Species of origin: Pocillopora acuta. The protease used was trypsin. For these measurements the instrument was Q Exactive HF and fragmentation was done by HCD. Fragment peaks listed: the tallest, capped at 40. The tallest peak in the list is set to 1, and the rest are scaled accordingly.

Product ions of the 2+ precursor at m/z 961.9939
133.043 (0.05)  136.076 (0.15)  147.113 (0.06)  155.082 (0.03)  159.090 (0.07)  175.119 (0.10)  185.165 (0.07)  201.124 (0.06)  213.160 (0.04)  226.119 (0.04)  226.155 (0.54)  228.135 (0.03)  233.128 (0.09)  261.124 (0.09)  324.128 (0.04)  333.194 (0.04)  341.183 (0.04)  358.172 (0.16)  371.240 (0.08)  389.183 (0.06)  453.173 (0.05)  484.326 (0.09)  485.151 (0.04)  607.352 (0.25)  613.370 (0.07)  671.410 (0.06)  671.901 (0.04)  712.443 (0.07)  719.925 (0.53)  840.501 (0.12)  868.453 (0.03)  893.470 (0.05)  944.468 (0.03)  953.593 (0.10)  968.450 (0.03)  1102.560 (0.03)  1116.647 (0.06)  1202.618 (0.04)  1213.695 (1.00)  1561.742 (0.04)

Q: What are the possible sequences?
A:
- [Gln->pyro-Glu]-QEEDPKPYLQVELPVR	0.99

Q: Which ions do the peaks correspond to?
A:
175.119  y(1)
371.240  y(3)
484.326  y(4)
613.370  y(5)
712.443  y(6)
840.501  y(7)
953.593  y(8)
1116.647  y(9)
1213.695  y(10)
607.352  y(10)(2+)
671.410  y(11)(2+)
719.925  y(12)(2+)
485.151  b(4)
226.155  int(PK)
228.135  int(QV)
233.128  int(PY-CO)
261.124  int(PY)
341.183  int(DPK)
136.076  imm Y

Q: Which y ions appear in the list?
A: y1, y3, y4, y5, y6, y7, y8, y9, y10, y11 and y12.

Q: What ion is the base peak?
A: Peak at m/z 1213.695, assigned y(10): the last 10 residues (PYLQVELPVR), charge 1+.

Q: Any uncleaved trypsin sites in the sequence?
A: It has none.

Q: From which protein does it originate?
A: F5/8 type C domain-containing protein (pdam_00001591, A0A3M6U591, Pocillopora damicornis), residues 159 to 174.